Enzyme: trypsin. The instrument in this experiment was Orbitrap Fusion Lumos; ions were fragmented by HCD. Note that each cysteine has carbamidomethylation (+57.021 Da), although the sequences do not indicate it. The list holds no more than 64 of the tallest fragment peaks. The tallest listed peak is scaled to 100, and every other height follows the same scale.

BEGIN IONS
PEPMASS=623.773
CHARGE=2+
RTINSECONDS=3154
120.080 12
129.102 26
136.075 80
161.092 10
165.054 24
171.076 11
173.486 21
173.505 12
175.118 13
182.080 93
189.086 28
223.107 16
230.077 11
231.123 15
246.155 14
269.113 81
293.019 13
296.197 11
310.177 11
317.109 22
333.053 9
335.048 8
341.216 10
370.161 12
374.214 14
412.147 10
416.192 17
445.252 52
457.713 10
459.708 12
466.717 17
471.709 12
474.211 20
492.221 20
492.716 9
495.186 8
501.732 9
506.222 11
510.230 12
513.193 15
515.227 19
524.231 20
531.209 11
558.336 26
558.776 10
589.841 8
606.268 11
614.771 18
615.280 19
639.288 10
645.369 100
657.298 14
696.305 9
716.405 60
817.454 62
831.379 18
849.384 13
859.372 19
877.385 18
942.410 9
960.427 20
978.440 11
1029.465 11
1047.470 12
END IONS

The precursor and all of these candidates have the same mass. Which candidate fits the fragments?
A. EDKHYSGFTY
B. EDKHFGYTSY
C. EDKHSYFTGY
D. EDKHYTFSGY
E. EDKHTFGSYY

It's B: EDKHFGYTSY. Number of matched b and y ions: 3 for A, 8 for B, 3 for C, 3 for D and 3 for E.

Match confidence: 99%
Peaks accounted for: 182.080 = y1; 269.113 = y2; 136.075 = imm. Y; 492.221 = b4-H2O; 960.427 = b8-H2O; 524.231 = b9-H2O++; 859.372 = b7-H2O; 614.771 = parent-H2O++; 877.385 = b7; 657.298 = b5; 849.384 = a7; 370.161 = y3; 120.080 = imm. F; 510.230 = b4; 978.440 = b8; 639.288 = b5-H2O; 501.732 = y8++; 696.305 = b6-H2O